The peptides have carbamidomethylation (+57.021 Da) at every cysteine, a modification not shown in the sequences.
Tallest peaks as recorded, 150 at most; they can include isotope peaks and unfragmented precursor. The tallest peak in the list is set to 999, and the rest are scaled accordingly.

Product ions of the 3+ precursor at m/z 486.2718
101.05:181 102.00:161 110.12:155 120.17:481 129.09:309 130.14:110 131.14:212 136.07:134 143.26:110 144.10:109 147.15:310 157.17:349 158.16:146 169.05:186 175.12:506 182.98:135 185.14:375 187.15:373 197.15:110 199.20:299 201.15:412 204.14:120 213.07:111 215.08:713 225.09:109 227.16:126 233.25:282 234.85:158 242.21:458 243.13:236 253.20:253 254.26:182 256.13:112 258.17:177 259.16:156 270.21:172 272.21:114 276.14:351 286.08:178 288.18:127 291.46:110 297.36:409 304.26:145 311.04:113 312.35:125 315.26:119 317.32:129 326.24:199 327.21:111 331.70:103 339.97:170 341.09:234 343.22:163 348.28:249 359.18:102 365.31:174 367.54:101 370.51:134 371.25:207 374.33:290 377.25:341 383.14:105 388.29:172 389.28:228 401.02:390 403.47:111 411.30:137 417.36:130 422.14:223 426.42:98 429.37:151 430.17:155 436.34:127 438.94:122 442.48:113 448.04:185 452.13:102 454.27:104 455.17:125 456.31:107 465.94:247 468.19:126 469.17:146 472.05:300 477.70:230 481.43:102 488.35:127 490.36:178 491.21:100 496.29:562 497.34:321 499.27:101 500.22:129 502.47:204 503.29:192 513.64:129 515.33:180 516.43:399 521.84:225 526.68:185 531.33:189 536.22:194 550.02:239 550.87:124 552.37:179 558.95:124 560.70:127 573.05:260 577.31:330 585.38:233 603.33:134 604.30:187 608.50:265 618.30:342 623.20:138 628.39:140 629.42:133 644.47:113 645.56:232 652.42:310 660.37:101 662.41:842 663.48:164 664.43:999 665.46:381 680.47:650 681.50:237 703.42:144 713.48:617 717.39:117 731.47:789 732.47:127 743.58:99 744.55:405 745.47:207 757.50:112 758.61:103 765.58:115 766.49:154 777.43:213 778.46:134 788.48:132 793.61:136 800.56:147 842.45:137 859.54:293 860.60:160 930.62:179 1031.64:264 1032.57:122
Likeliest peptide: LRPEPSLSSLTEK
Certainty: 0.99
Mods: none; Calculated mass: 1455.7933 Da; Error: +0.2 ppm; Matched intensity: 21%; Neutral mass: 1455.794 Da; Residues the ladder does not order: L1-R2, P3-E4
Ions assigned:
ion	m/z
y1-H2O	129.09
y1	147.15
a2	242.21
b2-NH3	253.20
y2-H2O	258.17
b2	270.21
y2	276.14
b5^2	297.36
y3-H2O	359.18
y3	377.25
y7^2	389.28
y9^2	481.43
y4	490.36
b4	496.29
y5	577.31
y6	664.43
y6 iso1	665.46
b6	680.47
b6 iso1	681.50
y7	777.43
y7 iso1	778.46

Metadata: The sample is from Toxoplasma gondii. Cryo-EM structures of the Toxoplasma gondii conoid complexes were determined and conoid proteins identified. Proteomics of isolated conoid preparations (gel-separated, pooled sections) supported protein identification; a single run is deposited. Digested with trypsin. Analysis was carried out on Orbitrap Eclipse. Fragment m/z values are accurate only to about 0.5.